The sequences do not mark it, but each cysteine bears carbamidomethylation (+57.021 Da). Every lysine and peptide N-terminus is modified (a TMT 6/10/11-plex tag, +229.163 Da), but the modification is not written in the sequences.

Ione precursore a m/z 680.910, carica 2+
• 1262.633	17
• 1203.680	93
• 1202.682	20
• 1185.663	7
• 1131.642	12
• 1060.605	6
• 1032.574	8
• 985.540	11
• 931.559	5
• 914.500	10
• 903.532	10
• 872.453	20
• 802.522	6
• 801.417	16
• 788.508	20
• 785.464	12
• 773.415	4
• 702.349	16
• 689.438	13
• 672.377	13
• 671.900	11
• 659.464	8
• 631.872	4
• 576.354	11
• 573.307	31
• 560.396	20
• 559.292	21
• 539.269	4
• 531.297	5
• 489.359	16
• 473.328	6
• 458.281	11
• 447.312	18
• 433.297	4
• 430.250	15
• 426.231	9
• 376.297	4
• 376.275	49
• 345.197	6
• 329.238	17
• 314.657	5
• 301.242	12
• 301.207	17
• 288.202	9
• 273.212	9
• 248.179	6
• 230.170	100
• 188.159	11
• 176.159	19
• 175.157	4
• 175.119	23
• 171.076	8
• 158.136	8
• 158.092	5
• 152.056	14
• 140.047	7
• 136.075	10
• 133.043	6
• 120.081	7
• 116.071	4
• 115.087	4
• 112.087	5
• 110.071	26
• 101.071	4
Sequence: VEDEVALK (prob. 0.99)
Backbone bonds with an ion: 7 of 7; Measured neutral mass: 1359.805 Da; Order taken from the database: none
Ion assignments: intact tag at 230.170, a1 at 301.242, b1 at 329.238, y1 at 376.275, b2 at 458.281, y2 at 489.359, y3 at 560.396, b3 at 573.307, y4 at 659.464, p-H2O^2 at 671.900, b4 at 702.349, y5 at 788.508, b5 at 801.417, b6 at 872.453, y6 at 903.532, b7 at 985.540, y7 at 1032.574

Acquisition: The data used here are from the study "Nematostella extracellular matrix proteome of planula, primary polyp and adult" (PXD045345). Sample from Nematostella vectensis. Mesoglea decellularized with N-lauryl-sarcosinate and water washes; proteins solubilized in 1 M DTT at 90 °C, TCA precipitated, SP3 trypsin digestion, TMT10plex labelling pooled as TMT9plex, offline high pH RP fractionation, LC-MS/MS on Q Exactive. Sample conditions: material: decellularized mesoglea (extracellular matrix). The protease used was trypsin. The peptides were measured on Q Exactive.